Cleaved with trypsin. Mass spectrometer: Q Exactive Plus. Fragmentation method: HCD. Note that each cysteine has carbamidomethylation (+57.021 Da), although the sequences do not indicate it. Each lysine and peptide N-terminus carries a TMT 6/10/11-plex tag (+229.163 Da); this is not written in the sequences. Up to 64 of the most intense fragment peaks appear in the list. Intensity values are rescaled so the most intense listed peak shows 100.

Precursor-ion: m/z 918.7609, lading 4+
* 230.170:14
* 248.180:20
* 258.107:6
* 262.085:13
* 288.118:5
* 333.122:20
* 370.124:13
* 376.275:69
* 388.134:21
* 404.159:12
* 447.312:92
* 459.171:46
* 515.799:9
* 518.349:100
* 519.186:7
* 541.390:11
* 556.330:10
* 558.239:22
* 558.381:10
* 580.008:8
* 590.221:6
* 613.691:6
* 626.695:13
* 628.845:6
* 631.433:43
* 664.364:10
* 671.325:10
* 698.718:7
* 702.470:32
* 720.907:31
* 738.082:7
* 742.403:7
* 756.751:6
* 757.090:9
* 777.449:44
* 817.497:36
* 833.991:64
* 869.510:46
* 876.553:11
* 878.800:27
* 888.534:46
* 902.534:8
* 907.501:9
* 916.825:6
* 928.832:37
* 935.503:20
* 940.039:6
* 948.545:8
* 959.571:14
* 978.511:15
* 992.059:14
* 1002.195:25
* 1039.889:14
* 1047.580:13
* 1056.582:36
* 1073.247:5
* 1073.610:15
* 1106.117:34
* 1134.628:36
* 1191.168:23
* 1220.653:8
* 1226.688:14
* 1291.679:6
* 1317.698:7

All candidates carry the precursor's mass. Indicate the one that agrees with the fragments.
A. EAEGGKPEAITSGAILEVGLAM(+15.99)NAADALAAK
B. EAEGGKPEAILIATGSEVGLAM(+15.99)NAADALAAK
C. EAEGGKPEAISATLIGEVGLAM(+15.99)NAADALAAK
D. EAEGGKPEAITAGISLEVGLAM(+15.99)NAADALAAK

EAEGGKPEAILIATGSEVGLAM(+15.99)NAADALAAK, labeled B. Compare the matched b and y ions: 22 for A, 25 for B, 21 for C and 22 for D.

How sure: 99%
Fragment ions:
230.17 → tag ion
258.11 → int AEG
262.09 → int M(+15.99)N
333.12 → int AM(+15.99)N
376.28 → y1
404.16 → int AM(+15.99)NA
447.31 → y2
515.80 → b6++
518.35 → y3
628.85 → b8++
631.43 → y4
664.36 → b9++
702.47 → y5
720.91 → b10++
777.45 → b11++
817.50 → y6
833.99 → b12++
869.51 → b13++
888.53 → y7
940.04 → b15-NH3++
948.55 → b15++
959.57 → y8
992.06 → b16++
1047.58 → b17-H2O++
1056.58 → b17++
1073.61 → y9
1106.12 → b18++
1134.63 → b19++
1191.17 → b20++
1220.65 → y10
1226.69 → b21++
1291.68 → y11